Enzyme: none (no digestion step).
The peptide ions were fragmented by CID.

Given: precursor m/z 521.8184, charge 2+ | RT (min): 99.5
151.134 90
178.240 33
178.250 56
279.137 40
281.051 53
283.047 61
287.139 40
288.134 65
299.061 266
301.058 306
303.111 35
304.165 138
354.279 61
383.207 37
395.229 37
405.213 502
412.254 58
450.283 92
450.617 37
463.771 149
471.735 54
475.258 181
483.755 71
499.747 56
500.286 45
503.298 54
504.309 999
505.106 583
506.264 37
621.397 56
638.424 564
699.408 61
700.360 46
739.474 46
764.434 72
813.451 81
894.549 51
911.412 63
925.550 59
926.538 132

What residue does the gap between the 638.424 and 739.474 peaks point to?
It works out to 101.050, which fits threonine (T) (residue mass 101.048).

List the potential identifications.
- ILNALLTWV, firm

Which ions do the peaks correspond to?
304.165 = y2, 395.229 = b4-NH3, 405.213 = y3, 412.254 = b4, 500.286 = y4-H2O, 621.397 = b6-NH3, 638.424 = b6, 739.474 = b7, 925.550 = b8

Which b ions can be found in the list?
b4, b6, b7 and b8.

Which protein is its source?
Kelch-like protein 5 (KLHL5, Q96PQ7), residues 383 to 391.

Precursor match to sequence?
theoretical_mz=521.8184; error=0.0 ppm.